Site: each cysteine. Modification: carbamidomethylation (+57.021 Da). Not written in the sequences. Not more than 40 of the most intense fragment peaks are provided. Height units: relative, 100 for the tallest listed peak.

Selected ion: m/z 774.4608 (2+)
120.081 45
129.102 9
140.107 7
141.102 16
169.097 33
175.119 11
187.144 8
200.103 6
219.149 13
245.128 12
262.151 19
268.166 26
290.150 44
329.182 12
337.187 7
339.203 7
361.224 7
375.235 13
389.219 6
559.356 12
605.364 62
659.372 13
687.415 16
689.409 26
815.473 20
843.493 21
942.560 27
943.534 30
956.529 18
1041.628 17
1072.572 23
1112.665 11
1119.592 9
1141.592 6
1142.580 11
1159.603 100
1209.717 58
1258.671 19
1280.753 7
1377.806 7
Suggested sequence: VAPAPAVVK[Propionyl]K[Propionyl]QEAK
Probability correct: 90%
Error: -0.8 ppm | Bonds covered: 8 of 13 | Protein: Large ribosomal subunit protein eL8 (RPL7A, P62424) | Position in protein: 12-25 | Organism: Homo sapiens | Stretches of unproven order: V1-A2, K10-K14
Matched peaks: 605.36: y10(2+); 1209.72: y10; 942.56: y7; 268.17: b3; 689.41: y12(2+); 843.49: y6; 1041.63: y8; 687.42: b8-H2O; 659.37: y5; 329.18: y3-H2O; 1112.67: y9; 129.10: y1-H2O; 1280.75: y11; 1377.81: y12; 339.20: b4; 337.19: internal APAP

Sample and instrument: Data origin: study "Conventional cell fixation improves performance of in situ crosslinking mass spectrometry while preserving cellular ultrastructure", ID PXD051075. The study's record names Escherichia coli and Homo sapiens. Recorded for this sample: strain: A549; material: cells; treatment: 4% formaldehyde fixation; dose: 1 mM labeling reagent; time: 30 min labeling; medium: Ham's F-12K with 10% FBS. Proteolytic enzyme: trypsin. The instrument in this experiment was Orbitrap Eclipse; ions were fragmented by HCD.